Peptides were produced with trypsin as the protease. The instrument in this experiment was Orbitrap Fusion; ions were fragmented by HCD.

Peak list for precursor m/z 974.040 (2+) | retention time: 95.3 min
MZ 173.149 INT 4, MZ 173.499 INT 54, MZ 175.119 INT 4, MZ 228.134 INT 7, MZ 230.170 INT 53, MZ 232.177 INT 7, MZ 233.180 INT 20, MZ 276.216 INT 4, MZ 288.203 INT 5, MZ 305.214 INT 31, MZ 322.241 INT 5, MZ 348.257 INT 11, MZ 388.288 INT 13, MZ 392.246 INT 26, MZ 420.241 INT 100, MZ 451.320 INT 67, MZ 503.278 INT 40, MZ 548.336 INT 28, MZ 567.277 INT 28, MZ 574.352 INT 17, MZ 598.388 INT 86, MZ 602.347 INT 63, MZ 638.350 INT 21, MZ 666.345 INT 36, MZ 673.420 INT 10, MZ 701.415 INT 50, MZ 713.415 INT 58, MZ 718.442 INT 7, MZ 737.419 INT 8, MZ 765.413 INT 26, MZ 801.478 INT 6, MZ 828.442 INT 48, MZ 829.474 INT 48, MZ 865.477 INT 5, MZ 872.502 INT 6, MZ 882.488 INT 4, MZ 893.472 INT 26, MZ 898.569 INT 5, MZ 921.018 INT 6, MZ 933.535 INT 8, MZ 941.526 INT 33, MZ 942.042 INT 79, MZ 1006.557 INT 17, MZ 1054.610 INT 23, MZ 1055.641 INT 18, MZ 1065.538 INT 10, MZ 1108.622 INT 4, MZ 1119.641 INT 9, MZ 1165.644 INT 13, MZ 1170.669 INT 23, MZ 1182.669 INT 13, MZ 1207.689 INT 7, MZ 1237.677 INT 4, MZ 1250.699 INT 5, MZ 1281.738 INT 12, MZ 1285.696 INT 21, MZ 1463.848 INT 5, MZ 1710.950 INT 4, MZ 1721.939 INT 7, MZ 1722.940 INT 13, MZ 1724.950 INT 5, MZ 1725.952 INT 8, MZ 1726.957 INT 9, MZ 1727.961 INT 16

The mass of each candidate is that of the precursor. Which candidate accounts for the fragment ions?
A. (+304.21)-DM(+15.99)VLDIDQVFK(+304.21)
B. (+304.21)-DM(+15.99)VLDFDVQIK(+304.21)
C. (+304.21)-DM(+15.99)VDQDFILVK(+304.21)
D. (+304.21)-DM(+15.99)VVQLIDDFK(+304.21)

Answer: D
Matched fragment ions of the b and y series: 6 for A, 5 for B, 5 for C and 15 for D.

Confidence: very strong
Fragment ions:
228.13 int(VQ)
305.21 cleaved tag
392.25 a1
420.24 b1
451.32 y1
503.28 b2-CH4SO
567.28 b2
598.39 y2
602.35 b3-CH4SO
638.35 a3
666.35 b3
701.42 b4-CH4SO
713.42 y3
737.42 a4
765.41 b4
828.44 y4
829.47 b5-CH4SO
865.48 a5
893.47 b5
941.53 y5
942.04 prec-CH4SO 2+
1006.56 b6
1054.61 y6
1055.64 b7-CH4SO
1119.64 b7
1165.64 y7-NH3
1170.67 b8-CH4SO
1182.67 y7
1281.74 y8
1285.70 b9-CH4SO
1463.85 y10-CH4SO